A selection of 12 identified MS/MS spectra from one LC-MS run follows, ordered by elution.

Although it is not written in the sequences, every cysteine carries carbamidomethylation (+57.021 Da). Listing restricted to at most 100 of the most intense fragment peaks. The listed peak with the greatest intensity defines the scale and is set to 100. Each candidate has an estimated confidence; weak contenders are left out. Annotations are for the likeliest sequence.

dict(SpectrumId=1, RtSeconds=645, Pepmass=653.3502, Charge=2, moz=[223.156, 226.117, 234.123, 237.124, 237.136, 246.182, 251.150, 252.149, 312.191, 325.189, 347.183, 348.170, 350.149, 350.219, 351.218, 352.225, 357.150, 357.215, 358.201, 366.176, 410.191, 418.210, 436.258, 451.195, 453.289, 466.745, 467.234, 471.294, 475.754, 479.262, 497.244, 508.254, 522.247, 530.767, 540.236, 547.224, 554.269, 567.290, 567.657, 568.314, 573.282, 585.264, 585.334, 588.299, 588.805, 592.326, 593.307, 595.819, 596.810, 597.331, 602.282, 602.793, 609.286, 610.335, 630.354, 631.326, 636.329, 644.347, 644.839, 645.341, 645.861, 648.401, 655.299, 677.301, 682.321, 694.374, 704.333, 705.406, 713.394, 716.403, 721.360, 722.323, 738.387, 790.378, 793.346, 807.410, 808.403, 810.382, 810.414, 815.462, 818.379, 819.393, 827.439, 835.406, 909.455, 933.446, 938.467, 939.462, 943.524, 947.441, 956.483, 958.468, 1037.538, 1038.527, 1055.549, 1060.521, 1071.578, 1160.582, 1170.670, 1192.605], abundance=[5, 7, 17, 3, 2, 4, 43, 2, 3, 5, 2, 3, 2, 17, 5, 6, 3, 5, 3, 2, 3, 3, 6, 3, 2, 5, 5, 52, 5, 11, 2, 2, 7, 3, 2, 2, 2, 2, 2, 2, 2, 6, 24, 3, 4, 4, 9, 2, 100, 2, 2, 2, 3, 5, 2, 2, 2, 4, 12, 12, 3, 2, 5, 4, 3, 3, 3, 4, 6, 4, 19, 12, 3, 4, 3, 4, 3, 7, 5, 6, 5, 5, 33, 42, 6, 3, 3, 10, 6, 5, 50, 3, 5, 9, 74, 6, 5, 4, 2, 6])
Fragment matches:
  246.18 y2
  471.29 y4
  585.33 y5
  713.39 y6
  827.44 y7
  956.48 y8
  1055.55 y9
  1192.61 y10
  596.81 y10++
  251.15 b2
  350.22 b3
  479.26 b4
  593.31 b5
  721.36 b6
  835.41 b7
  418.21 b7++
  1060.52 b9
  530.77 b9++
  357.22 y3-NH3
  568.31 y5-NH3
  810.41 y7-NH3
  938.47 y8-H2O
  939.46 y8-NH3
  1037.54 y9-H2O
  1038.53 y9-NH3
  588.30 y10-NH3++
  704.33 b6-NH3
  818.38 b7-NH3
  522.25 b9-NH3++
  223.16 a2
  807.41 a7
  644.35 precursor-H2O++
  644.84 precursor-NH3++
  226.12 internal PQ
  237.14 internal HV
  325.19 internal PQV
  348.17 internal HVE-H2O
  357.15 internal NQN
  366.18 internal HVE
  588.81 y10-NH3++ isotope
  645.34 precursor-NH3++ isotope
Peptide: IHVENQNPQVK - 0.99

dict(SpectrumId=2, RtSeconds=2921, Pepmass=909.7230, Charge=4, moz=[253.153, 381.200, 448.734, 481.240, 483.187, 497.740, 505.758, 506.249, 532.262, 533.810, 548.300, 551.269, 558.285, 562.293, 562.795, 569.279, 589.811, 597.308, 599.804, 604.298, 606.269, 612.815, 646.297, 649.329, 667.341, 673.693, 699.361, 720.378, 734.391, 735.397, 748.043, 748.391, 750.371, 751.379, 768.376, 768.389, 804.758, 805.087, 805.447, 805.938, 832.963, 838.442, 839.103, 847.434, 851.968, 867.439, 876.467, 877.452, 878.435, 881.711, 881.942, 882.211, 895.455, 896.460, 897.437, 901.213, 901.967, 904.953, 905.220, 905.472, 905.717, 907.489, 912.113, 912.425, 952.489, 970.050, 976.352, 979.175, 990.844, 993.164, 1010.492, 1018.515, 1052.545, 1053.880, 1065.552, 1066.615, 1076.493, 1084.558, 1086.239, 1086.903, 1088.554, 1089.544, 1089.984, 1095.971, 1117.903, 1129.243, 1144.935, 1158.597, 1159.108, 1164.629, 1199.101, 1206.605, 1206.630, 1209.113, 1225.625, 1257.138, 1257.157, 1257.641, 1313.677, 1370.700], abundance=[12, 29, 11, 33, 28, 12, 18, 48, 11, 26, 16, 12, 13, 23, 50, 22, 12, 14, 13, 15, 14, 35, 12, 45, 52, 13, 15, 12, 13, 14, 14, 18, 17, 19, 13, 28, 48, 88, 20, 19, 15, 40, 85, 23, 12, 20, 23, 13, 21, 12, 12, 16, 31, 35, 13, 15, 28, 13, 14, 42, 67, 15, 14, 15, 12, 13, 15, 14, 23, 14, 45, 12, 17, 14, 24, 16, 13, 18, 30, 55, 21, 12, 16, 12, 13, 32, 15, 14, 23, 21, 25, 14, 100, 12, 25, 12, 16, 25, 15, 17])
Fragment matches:
  1066.62 y11
  533.81 y11++
  734.39 y15++
  895.46 y18++
  597.31 y18+++
  1065.55 y21++
  1206.63 y24++
  804.76 y24+++
  1257.14 y25++
  838.44 y25+++
  1313.68 y26++
  1370.70 y27++
  1052.55 y31+++
  1086.24 y32+++
  1129.24 y33+++
  481.24 b4
  667.34 b6
  768.39 b7
  896.46 b8
  448.73 b8++
  1010.49 b9
  505.76 b9++
  562.29 b10++
  612.82 b11++
  867.44 b16++
  952.49 b18++
  1144.94 b33+++
  649.33 b6-H2O
  750.37 b7-H2O
  878.44 b8-H2O
  1206.61 b11-H2O
  604.30 b11-NH3++
  905.22 precursor-H2O++++
  905.47 precursor-NH3++++
  805.09 y24+++ isotope
  905.72 precursor-NH3++++ isotope
  1257.64 y25++ isotope
Peptide: LHETSVTQNITPGQNLLGHQDSAQPGIRPGDVAGK - 0.90

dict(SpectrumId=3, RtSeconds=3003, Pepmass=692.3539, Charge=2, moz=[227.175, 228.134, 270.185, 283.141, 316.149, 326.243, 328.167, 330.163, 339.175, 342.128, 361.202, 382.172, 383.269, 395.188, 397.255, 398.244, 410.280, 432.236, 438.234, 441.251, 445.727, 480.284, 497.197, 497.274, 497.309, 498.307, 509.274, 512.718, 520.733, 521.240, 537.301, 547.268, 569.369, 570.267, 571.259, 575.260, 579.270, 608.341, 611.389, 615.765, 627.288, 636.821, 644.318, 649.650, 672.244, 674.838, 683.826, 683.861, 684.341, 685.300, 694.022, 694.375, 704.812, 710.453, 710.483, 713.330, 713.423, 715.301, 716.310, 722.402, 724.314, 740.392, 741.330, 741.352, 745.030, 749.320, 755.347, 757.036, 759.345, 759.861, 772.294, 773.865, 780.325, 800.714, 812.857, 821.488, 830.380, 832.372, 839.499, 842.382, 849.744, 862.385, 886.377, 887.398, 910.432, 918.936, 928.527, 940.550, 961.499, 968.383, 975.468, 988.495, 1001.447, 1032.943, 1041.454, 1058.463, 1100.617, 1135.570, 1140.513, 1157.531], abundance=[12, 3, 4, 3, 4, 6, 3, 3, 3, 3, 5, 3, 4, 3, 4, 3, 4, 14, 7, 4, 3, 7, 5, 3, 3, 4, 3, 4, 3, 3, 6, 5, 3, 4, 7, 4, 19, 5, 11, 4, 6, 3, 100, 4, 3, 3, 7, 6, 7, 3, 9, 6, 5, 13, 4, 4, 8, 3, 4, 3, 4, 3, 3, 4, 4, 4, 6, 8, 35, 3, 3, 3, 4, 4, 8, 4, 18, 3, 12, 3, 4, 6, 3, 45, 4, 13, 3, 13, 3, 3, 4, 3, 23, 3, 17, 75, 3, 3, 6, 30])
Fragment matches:
  361.20 y2
  432.24 y3
  547.27 y4
  644.32 y5
  759.35 y6
  830.38 y7
  887.40 y8
  1001.45 y9
  1058.46 y10
  1157.53 y11
  579.27 y11++
  227.18 b2
  326.24 b3
  383.27 b4
  497.31 b5
  740.39 b8
  627.29 y5-NH3
  741.33 y6-H2O
  1041.45 y10-NH3
  520.73 y10-H2O++
  1140.51 y11-NH3
  570.27 y11-H2O++
  480.28 b5-NH3
  537.30 b6-NH3
  608.34 b7-NH3
Peptide: ILVGNGADPDAWR - 0.99

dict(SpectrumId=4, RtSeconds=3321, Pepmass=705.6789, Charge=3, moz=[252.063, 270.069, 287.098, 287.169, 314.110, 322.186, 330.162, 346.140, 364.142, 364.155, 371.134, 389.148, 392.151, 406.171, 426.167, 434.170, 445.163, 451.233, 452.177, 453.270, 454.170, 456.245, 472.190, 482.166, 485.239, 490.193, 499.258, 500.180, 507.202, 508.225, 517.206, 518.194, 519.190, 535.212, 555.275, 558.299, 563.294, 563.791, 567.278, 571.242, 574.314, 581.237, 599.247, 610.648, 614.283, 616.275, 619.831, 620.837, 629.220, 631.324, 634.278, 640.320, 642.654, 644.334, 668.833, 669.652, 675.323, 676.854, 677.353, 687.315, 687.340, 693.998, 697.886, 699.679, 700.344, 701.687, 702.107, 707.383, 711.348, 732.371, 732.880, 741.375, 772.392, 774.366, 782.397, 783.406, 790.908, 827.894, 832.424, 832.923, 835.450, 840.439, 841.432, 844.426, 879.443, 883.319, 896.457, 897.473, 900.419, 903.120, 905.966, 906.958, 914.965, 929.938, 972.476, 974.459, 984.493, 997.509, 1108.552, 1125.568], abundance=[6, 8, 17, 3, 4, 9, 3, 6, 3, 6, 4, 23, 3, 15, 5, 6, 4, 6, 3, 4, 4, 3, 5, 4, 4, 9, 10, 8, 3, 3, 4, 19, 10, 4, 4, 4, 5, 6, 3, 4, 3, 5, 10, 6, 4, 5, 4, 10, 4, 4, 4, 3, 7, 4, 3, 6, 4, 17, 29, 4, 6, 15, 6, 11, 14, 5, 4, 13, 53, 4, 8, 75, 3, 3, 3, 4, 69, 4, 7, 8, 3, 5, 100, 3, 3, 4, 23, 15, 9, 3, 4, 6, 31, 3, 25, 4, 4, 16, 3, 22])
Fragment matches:
  322.19 y2
  451.23 y3
  614.28 y4
  711.35 y5
  896.46 y7
  997.51 y8
  499.26 y8++
  1125.57 y9
  563.29 y9++
  619.83 y10++
  676.85 y11++
  790.91 y13++
  841.43 y14++
  914.97 y15++
  972.48 y16++
  287.10 b3
  434.17 b4
  535.21 b5
  879.44 y7-NH3
  1108.55 y9-NH3
  782.40 y13-NH3++
  832.42 y14-H2O++
  832.92 y14-NH3++
  905.97 y15-H2O++
  270.07 b3-NH3
  517.21 b5-H2O
  518.19 b5-NH3
  406.17 a4
  699.68 precursor-H2O+++
  456.25 internal IDNL
  563.79 y9++ isotope
Peptide: GNDFTIDNLQTGKPYEFR - 0.99

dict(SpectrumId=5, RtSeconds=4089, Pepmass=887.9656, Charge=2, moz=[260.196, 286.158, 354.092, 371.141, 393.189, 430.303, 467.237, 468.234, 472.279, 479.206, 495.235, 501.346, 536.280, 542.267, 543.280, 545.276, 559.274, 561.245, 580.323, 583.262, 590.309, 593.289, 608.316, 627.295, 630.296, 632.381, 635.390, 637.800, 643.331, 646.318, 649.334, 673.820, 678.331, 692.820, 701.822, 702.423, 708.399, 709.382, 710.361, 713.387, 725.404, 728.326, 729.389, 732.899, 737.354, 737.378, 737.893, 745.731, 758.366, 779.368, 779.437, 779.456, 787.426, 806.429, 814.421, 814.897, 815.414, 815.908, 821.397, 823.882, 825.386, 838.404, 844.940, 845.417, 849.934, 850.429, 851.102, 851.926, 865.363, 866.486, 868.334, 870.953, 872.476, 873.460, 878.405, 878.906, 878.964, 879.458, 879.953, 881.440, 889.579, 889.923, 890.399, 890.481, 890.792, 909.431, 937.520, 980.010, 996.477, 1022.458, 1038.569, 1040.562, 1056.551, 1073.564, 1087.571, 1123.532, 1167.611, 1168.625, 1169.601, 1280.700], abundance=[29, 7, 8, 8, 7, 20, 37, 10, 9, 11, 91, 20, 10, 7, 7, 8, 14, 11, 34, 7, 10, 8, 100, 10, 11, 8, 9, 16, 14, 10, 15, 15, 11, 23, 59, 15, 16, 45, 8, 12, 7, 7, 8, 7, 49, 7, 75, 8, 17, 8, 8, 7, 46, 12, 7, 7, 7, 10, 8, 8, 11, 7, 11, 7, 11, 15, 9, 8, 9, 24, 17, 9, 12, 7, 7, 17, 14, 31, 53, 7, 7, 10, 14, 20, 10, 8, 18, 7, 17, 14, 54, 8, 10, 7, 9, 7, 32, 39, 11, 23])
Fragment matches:
  260.20 y2
  430.30 y4
  501.35 y5
  632.38 y6
  779.46 y7
  866.49 y8
  937.52 y9
  1038.57 y10
  1167.61 y11
  1280.70 y12
  709.38 y13++
  737.89 y14++
  787.43 y15++
  495.24 b5
  608.32 b6
  737.35 b7
  838.40 b8
  909.43 b9
  996.48 b10
  637.80 b12++
  701.82 b14++
  758.37 b15++
  814.90 b16++
  729.39 y14-NH3++
  590.31 b6-H2O
  692.82 b14-H2O++
  467.24 a5
  580.32 a6
  878.96 precursor-H2O++
  879.46 precursor-NH3++
  879.95 precursor-NH3++ isotope
  1168.63 y11 isotope
Peptide: SNVGHLETASFMAGLLK - 0.99

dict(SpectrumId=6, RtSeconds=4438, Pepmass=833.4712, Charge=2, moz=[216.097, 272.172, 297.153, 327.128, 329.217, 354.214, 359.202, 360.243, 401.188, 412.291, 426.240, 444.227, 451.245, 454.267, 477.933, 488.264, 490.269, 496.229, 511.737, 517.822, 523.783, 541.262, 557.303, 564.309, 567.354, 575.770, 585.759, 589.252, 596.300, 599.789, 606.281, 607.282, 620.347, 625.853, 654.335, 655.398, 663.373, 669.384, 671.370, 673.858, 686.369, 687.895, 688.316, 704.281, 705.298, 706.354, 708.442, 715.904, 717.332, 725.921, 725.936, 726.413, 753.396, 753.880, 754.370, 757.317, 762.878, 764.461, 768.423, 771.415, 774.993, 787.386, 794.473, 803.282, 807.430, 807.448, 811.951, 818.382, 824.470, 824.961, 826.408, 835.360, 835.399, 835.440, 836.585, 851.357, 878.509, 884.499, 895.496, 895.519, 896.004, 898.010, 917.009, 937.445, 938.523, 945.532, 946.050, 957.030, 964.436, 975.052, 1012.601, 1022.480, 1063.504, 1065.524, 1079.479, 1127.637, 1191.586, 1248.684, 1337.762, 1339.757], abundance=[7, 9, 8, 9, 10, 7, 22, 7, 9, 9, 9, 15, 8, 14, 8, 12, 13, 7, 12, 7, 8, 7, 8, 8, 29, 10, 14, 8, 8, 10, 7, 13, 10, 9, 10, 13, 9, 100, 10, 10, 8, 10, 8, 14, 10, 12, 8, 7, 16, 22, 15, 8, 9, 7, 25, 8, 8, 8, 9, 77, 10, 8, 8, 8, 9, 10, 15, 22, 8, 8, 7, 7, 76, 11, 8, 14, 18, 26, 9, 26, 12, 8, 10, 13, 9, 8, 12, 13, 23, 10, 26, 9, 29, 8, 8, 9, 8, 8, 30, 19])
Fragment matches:
  771.42 y6
  884.50 y7
  1012.60 y8
  1127.64 y9
  564.31 y9++
  1337.76 y11
  669.38 y11++
  725.92 y12++
  216.10 b2
  426.24 b4
  654.34 b6
  895.52 b8
  753.40 y6-H2O
  878.51 b8-NH3
  824.47 precursor-H2O++
  824.96 precursor-NH3++
  454.27 internal PIDK
  567.35 internal PIDKI
Peptide: TNLPIDKIPWEALR - 0.99

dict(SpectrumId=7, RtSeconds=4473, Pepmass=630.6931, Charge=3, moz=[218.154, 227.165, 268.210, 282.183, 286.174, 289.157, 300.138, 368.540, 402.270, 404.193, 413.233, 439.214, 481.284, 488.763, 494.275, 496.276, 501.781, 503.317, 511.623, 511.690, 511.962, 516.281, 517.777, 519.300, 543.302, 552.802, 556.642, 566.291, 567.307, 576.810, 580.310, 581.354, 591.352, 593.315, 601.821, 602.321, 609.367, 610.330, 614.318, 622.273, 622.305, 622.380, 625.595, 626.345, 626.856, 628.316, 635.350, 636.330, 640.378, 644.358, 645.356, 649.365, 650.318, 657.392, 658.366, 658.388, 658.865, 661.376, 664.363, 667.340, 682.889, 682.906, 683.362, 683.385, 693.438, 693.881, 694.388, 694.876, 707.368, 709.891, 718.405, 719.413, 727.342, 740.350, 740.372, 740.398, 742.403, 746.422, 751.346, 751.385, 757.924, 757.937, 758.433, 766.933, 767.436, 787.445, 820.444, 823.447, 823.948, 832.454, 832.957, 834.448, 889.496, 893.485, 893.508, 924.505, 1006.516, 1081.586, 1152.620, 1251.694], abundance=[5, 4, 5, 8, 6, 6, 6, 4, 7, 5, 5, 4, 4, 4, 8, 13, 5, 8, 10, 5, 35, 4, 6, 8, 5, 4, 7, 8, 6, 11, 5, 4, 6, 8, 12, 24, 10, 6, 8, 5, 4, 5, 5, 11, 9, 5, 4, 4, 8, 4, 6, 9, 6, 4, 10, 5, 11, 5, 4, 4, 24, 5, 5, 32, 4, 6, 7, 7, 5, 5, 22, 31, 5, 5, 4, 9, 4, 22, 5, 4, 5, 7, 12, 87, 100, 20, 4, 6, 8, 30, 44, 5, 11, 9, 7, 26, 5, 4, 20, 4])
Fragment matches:
  218.15 y2
  402.27 y4
  503.32 y5
  640.38 y6
  787.45 y7
  924.51 y8
  519.30 y9++
  1152.62 y10
  576.81 y10++
  1251.69 y11
  626.35 y11++
  682.89 y12++
  718.41 y13++
  766.93 y14++
  511.62 y14+++
  832.45 y15++
  694.39 b12++
  709.89 y13-NH3++
  757.92 y14-H2O++
  823.45 y15-H2O++
  823.95 y15-NH3++
  282.18 internal PAL
  286.17 internal TAI
  300.14 internal MPA
  496.28 internal PALVD
  683.39 y12++ isotope
  767.44 y14++ isotope
  832.96 y15++ isotope
Peptide: LLMPALVDLHFHTAIAK - 0.99

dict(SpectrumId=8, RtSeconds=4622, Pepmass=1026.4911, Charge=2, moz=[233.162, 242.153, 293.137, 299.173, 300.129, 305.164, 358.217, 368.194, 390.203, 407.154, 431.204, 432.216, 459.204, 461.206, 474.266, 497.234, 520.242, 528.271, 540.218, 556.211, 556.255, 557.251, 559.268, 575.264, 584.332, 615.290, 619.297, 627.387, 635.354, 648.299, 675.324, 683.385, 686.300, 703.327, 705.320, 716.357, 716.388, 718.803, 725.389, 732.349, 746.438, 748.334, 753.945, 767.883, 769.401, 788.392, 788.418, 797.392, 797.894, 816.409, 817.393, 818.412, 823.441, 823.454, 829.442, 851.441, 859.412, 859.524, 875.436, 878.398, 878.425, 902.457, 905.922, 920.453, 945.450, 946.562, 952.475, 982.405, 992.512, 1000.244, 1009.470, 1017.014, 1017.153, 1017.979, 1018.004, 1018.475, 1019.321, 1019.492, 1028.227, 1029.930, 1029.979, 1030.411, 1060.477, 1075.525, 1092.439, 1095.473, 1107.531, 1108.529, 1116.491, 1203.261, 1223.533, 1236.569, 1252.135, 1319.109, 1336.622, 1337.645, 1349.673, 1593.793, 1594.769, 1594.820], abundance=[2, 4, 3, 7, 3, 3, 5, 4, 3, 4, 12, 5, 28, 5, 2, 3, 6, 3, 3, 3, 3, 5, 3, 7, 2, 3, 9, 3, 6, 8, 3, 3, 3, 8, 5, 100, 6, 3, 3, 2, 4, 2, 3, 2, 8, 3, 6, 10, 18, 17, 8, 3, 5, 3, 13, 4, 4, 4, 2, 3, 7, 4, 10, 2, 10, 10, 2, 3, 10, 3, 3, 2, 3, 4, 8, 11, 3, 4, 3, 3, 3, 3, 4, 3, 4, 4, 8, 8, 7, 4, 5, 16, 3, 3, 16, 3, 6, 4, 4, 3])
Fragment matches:
  619.30 y5
  716.36 y6
  829.44 y7
  992.51 y8
  1107.53 y9
  1236.57 y10
  1349.67 y11
  675.32 y11++
  1593.79 y13
  797.39 y13++
  905.92 y15++
  242.15 b2
  299.17 b3
  459.20 b4
  556.26 b5
  703.33 b6
  816.41 b7
  945.45 b8
  1060.48 b9
  1223.53 b10
  1336.62 b11
  788.39 y13-H2O++
  686.30 b6-NH3
  431.20 a4
  788.42 a7
  1017.98 precursor-NH3++
  390.20 internal FIE
  797.89 y13++ isotope
  1108.53 y9 isotope
Peptide: LQGCPFIEDYIPSDEIR - 0.99

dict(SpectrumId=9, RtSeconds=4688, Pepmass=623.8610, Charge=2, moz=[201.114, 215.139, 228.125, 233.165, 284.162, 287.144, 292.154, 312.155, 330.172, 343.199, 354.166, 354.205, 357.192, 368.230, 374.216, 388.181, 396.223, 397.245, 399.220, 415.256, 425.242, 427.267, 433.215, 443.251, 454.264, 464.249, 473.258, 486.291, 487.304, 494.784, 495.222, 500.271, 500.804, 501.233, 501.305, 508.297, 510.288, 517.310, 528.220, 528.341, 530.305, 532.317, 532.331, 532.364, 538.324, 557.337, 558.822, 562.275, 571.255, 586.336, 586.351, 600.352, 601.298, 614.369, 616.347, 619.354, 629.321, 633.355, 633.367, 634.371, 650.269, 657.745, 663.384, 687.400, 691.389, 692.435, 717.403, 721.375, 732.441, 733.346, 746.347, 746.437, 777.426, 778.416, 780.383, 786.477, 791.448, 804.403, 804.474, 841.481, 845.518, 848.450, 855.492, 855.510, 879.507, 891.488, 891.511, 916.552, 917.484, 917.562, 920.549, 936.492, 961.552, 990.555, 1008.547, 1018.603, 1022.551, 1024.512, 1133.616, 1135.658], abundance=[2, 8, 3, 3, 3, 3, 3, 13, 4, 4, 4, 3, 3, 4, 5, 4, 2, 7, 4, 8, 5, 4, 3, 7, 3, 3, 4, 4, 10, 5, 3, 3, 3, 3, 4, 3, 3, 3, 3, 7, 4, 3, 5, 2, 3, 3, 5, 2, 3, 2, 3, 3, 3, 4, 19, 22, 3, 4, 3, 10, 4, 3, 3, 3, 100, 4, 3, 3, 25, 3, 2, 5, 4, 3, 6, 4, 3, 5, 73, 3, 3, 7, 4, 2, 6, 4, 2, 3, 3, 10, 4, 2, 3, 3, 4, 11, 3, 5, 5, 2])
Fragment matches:
  374.22 y3
  487.30 y4
  634.37 y5
  691.39 y6
  804.47 y7
  917.56 y8
  1018.60 y9
  330.17 b3
  443.25 b4
  357.19 y3-NH3
  500.80 y9-H2O++
  312.16 b3-H2O
  425.24 b4-H2O
  538.32 b5-H2O
  855.49 b8-H2O
  415.26 a4
  215.14 internal TL
  501.31 y9-H2O++ isotope
Peptide: IDTLIGFLAQR - 0.99

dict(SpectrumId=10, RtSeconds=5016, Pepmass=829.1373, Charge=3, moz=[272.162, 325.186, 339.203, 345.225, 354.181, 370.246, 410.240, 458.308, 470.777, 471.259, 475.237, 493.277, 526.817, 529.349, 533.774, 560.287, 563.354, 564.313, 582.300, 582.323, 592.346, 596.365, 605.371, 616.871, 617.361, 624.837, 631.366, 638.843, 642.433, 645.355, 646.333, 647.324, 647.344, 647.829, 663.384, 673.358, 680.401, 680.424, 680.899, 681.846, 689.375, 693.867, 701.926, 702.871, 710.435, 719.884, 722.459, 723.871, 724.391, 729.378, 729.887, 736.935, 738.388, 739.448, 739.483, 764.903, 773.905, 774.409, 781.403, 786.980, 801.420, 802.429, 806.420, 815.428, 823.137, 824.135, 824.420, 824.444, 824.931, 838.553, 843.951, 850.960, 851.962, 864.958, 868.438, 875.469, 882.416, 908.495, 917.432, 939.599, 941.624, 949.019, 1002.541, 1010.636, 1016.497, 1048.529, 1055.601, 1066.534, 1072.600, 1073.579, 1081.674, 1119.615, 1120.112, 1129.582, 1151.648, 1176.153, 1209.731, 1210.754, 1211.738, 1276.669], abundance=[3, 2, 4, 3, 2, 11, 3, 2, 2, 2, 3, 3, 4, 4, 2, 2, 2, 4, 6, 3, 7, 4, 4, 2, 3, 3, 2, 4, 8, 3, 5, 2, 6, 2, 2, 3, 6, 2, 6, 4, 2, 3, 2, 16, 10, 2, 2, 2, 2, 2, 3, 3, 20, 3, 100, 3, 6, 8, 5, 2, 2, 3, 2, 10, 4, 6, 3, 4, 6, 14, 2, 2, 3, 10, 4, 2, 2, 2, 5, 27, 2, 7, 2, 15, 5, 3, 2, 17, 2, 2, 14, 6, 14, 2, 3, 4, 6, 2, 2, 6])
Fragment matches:
  345.23 y3
  458.31 y4
  529.35 y5
  642.43 y6
  739.48 y7
  370.25 y7++
  838.55 y8
  939.60 y9
  1010.64 y10
  1081.67 y11
  1209.73 y12
  605.37 y12++
  710.44 y14++
  272.16 b3
  781.40 b8
  868.44 b9
  1066.53 b11
  533.77 b11++
  582.30 b12++
  1276.67 b13
  638.84 b13++
  702.87 b14++
  738.39 b15++
  773.91 b16++
  824.42 b17++
  722.46 y7-NH3
  596.37 y12-H2O++
  701.93 y14-NH3++
  325.19 b4-H2O
  1048.53 b11-H2O
  693.87 b14-H2O++
  729.38 b15-H2O++
  764.90 b16-H2O++
  815.43 b17-H2O++
  864.96 b18-H2O++
  823.14 precursor-H2O+++
  339.20 internal PIQ
  410.24 internal PIQA
  582.32 internal PIQAAT
  774.41 b16++ isotope
Peptide: ALSAMGLHSPTPIQAATVPIALLGR - 0.99
Another precursor seems to contribute: HIELVPLHLAHVLVEDEQGLAR (3+), giving b4 493.28, b5 592.35, y8 917.43, y9 1016.50, y10 1129.58

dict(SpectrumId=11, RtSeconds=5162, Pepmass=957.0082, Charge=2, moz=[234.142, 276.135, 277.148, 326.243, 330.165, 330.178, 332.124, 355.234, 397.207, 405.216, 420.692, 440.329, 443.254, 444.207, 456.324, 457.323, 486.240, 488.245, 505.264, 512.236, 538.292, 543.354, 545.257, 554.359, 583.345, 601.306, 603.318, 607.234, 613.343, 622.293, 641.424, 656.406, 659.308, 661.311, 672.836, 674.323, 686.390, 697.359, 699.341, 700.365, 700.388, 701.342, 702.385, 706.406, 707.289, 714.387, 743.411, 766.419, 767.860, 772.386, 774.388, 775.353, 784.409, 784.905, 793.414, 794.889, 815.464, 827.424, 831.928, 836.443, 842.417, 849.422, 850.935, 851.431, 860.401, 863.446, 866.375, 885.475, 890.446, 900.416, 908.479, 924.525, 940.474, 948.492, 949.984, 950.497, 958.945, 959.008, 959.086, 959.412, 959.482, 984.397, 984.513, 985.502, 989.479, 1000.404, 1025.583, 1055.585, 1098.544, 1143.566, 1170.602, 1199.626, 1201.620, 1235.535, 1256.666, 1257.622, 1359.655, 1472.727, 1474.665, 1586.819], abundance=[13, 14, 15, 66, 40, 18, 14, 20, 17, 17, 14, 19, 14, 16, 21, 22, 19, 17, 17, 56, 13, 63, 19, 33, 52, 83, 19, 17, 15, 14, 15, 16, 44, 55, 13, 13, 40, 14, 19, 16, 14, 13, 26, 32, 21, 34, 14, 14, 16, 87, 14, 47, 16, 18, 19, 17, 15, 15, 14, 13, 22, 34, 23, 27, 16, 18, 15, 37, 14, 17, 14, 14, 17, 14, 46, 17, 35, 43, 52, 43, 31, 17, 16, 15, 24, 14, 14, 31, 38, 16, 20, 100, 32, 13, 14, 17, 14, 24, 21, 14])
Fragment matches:
  661.31 y6
  775.35 y7
  989.48 y9
  1199.63 y11
  836.44 y15++
  355.23 b3
  583.35 b5
  714.39 b6
  924.53 b8
  1025.58 b9
  486.24 y9-H2O++
  827.42 y15-H2O++
  697.36 b6-NH3
  686.39 a6
  948.49 precursor-NH3++
Peptide: LQLLDMPLTLNPTGCAR - 0.99

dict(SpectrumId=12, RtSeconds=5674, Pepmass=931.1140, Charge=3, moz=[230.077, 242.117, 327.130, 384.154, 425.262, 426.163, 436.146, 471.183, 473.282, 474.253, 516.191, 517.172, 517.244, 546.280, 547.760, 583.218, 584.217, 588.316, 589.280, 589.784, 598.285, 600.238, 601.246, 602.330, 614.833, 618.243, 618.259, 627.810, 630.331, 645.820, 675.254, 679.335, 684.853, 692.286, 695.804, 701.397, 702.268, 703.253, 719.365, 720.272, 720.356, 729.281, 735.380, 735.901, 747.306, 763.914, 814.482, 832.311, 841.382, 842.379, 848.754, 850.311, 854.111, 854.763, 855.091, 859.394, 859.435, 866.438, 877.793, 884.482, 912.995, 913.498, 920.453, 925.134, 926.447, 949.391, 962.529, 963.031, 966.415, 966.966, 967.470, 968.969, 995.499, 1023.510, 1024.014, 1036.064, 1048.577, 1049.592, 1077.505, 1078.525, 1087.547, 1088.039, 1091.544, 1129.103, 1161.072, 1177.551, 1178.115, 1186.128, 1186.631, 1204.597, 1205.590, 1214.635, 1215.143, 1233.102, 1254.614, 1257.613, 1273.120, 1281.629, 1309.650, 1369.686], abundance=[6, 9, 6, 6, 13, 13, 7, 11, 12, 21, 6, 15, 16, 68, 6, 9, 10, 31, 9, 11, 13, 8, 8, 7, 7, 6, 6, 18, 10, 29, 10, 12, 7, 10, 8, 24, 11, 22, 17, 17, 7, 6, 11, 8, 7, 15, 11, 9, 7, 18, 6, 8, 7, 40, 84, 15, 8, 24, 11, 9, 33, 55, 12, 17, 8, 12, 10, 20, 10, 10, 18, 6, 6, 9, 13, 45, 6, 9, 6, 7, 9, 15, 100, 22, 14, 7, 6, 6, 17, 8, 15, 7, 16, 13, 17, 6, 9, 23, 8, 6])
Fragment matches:
  425.26 y3
  588.32 y4
  719.37 y5
  866.44 y6
  1091.54 y8
  546.28 y8++
  1254.61 y9
  627.81 y9++
  966.97 y15++
  1023.51 y16++
  1087.55 y17++
  1161.07 y18++
  1204.60 y19++
  1233.10 y20++
  1281.63 y21++
  230.08 b2
  327.13 b3
  384.15 b4
  471.18 b5
  618.26 b6
  859.39 b8
  1078.53 y17-H2O++
  1273.12 y21-NH3++
  600.24 b6-H2O
  729.28 b7-NH3
  841.38 b8-H2O
  842.38 b8-NH3
  517.24 internal PGSFQ
  967.47 y15++ isotope
  1024.01 y16++ isotope
  1088.04 y17++ isotope
Peptide: DNPGSFQLTDTFTLYPQFMYHLR - 0.99

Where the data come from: The sample was obtained from Adineta vaga. Bdelloid rotifer Adineta vaga was exposed to X-ray radiation and its soluble proteome was compared with non-irradiated animals at several times after irradiation. The aim was to find proteins induced by ionizing radiation, such as a horizontally acquired DNA ligase. Sample conditions: material: whole animal soluble protein extract. Digestion was done with trypsin. Measured on timsTOF Pro.